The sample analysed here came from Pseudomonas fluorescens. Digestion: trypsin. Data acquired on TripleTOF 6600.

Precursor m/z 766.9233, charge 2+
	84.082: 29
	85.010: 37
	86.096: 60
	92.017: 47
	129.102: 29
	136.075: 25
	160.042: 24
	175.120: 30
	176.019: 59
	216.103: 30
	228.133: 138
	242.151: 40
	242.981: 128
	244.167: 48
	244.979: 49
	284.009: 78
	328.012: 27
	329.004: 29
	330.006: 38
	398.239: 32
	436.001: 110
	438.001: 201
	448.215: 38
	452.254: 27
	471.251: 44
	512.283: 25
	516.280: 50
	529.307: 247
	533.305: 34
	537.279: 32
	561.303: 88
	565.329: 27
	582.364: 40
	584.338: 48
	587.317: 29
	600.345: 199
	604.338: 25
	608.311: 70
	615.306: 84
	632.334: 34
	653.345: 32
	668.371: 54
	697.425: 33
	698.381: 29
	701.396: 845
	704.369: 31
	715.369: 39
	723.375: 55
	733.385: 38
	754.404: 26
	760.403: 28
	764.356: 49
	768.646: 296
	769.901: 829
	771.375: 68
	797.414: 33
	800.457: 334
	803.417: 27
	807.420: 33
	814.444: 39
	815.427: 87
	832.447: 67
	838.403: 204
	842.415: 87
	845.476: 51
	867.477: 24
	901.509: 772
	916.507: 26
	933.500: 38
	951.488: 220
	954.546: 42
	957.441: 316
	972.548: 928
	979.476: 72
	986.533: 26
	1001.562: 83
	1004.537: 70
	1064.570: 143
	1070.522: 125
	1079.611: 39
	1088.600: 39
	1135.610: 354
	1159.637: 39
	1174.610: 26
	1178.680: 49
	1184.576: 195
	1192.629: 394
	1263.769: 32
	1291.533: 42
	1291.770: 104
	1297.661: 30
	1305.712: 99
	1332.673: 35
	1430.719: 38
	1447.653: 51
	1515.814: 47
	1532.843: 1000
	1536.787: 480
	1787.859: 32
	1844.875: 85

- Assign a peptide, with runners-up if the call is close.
  LNLGYATVTAPISGR 0.99

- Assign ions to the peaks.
  1532.843 (precursor), 972.548 (y10), 701.396 (y7), 901.509 (y9), 1192.629 (y12), 1135.610 (y11), 800.457 (y8), 529.307 (y5), 600.345 (y6), 228.133 (b2), 1305.712 (y13), 561.303 (b5), 815.427 (b8-NH3), 615.306 (b6-NH3), 1004.537 (b10), 832.447 (b8), 86.096 (imm L/I), 954.546 (y10-H2O), 814.444 (b8-H2O), 715.369 (b7-H2O), 933.500 (b9), 733.385 (b7), 448.215 (internal NLGY), 533.305 (a5), 632.334 (b6), 398.239 (b4), 175.120 (y1), 986.533 (b10-H2O), 1174.610 (y12-H2O), 512.283 (y5-NH3), 136.075 (imm Y)

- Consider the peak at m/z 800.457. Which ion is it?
  You are looking at y8 at m/z 800.457, which corresponds to the last 8 residues (VTAPISGR), charge 1+.

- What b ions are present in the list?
  b2, b4, b5, b6, b7, b8, b9 and b10.

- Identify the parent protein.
  RND transporter (AO356_28725, A0A0N9WPV3), residues 165 to 179; number of other genes with the same peptide: 37.

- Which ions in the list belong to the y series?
  y1, y5, y6, y7, y8, y9, y10, y11, y12 and y13.